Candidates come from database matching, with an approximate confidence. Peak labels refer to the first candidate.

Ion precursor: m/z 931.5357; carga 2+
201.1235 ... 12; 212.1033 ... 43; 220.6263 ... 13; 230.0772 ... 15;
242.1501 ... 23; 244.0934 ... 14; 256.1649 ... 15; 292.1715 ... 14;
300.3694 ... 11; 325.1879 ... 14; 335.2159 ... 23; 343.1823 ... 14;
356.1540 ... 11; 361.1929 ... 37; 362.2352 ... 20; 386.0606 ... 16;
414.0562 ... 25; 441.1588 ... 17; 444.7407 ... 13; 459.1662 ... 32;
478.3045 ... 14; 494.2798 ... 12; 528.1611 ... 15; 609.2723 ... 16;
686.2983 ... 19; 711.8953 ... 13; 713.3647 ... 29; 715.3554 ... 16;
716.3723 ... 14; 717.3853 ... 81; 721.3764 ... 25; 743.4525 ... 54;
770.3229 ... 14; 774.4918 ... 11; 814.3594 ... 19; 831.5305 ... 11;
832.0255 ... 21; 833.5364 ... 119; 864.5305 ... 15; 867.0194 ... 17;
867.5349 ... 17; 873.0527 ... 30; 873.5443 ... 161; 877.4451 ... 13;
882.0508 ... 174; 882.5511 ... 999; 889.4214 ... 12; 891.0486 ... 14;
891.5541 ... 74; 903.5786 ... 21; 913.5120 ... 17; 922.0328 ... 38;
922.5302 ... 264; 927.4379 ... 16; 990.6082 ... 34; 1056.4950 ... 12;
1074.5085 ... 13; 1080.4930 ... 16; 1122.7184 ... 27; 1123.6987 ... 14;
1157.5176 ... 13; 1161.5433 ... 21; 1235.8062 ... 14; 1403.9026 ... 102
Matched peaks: [(903.5786, "y8"), (990.6082, "y9 +S"), (1122.7184, "y10 +K(+4.03)"), (1235.8062, "y11 +L"), (1403.9026, "y13 +PA"), (867.0194, "y15++ +R(+6.02)S(+79.97)"), (292.1715, "b2 +ER(+6.02)"), (459.1662, "b3 +S(+79.97)"), (361.1929, "b3-H3PO4"), (441.1588, "b3-H2O"), (774.4918, "b7-H3PO4"), (882.5511, "p-H3PO4++"), (922.5302, "p-H2O++"), (242.1501, "internal LQ")]
Interpretation: ER(+6.02)S(+79.97)PALK(+4.03)SPLQSVVVR(+6.02) (confidence 0.75)

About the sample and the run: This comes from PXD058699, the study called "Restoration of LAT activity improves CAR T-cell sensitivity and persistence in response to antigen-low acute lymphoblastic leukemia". The sample was obtained from Homo sapiens. enzyme=trypsin. The spectra come from Q Exactive HF-X, and fragmentation was by HCD.